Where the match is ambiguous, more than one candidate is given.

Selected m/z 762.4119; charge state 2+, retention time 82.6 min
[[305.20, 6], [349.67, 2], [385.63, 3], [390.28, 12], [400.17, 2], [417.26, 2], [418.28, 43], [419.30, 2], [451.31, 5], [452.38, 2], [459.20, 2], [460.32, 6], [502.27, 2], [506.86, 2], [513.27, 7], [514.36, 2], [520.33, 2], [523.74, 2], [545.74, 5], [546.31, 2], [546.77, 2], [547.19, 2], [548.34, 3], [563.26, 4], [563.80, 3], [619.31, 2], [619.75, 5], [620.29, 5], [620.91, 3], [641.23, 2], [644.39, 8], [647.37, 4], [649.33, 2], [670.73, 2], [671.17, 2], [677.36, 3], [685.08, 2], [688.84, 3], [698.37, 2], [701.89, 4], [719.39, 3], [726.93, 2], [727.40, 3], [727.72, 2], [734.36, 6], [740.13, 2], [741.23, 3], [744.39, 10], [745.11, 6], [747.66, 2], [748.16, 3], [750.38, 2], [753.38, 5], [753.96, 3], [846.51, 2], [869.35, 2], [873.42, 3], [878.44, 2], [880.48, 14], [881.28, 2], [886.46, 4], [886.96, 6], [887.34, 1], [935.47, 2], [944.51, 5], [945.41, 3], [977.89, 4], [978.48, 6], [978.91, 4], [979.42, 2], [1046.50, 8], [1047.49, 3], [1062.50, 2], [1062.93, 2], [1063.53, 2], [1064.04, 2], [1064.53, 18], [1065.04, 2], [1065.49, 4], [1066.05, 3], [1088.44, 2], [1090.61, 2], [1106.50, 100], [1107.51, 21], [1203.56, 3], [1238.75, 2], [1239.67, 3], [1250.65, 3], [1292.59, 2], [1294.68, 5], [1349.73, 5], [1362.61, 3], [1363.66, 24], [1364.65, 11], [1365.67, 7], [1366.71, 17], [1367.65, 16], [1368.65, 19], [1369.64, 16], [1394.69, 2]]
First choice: [TMTpro]-LPEGSFEWVR, probability 99%
PTMs: a TMTpro tag on the N-terminus
Chemical formula: C65[13C]7H107N15[15N]2O19
Bonds covered: 6 of 9
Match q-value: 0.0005
Species: Streptomyces formicae
Residues the ladder does not order: P2-E3, G4-F6
Fragment ions:
mz,ion
390.28,a(1)
418.28,b(1)
419.30,b(1) 13C
460.32,y(3)
644.39,b(3)
719.39,y(5)-NH3
753.38,parent-H2O²⁺
880.48,y(7)
935.47,b(6)
1046.50,b(7)-H2O
1047.49,b(7)-H2O 13C
1064.53,b(7)
1088.44,y(9)-H2O
1106.50,y(9)
1107.51,y(9) 13C
1250.65,b(8)
1349.73,b(9)

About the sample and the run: Organism of origin: Streptomyces formicae. Recorded for this sample: material: whole-cell biomass; medium: SFM agar; time: 5 days growth. The protein sample was treated with trypsin for digestion. Which instrument and fragmentation? Orbitrap Eclipse and CID. Fragment tolerance: 0.5 m/z.